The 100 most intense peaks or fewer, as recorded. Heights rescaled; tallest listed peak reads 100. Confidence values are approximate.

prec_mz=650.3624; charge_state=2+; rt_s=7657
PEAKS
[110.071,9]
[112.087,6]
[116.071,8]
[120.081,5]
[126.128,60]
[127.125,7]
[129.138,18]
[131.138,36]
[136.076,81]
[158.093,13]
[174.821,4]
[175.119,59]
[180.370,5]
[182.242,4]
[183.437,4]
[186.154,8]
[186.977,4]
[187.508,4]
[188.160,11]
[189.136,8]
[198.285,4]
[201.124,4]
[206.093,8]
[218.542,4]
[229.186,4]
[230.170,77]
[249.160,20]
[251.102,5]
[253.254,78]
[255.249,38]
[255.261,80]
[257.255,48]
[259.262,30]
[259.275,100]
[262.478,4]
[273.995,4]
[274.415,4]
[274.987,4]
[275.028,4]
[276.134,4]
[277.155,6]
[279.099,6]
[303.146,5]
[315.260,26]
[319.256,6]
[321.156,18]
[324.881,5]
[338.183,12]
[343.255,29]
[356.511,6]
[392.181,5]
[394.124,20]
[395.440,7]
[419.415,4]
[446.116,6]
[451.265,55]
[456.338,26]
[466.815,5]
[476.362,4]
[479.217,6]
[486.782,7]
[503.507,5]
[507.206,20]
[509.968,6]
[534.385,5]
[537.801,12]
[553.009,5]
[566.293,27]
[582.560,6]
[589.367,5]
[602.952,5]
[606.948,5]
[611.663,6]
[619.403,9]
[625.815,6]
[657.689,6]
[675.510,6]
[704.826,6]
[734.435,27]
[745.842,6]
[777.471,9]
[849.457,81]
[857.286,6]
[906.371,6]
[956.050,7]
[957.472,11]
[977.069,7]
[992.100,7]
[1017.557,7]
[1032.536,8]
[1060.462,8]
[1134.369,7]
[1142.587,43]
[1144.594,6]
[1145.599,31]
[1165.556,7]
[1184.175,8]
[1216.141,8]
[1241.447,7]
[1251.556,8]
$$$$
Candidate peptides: {"(tmt)-LLYDDIYR": "secure, 99%"}
PTMs: a TMT 6/10/11-plex tag on the N-terminus
Chemical formula: C58[13C]4H95N12[15N]O17
Calculated monoisotopic mass: 1298.7073 Da
Error: +2.2 ppm
Share of listed intensity explained: 45%
Bonds covered: 7 of 7
Order not shown by the fragments: none
Assignments: y1 175.119, y2 338.183, y3 451.265, y4 566.293, y7 957.472, b1 343.255, b2 456.338, b3 619.403, b4 734.435, b5 849.457, y1-NH3 158.093, y2-NH3 321.156, a1 315.260, internal LYD 392.181, internal YDD 394.124, internal LYDD 507.206, R-NH3 immonium 112.087, Y immonium 136.076, whole tag 230.170, tag reporter 126.128, tag reporter 127.125, tag reporter 129.138, tag reporter 131.138

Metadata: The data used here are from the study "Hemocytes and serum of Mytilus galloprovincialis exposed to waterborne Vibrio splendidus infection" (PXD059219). The analysed material came from Mytilus galloprovincialis. Conditions of this sample: run type: fraction series; material: hemocytes; tmt mix: 5 control and 5 Vibrio splendidus infected pools; fraction: high pH fraction 4. Protease for the digest: trypsin. Instrument of acquisition: LTQ Orbitrap Elite.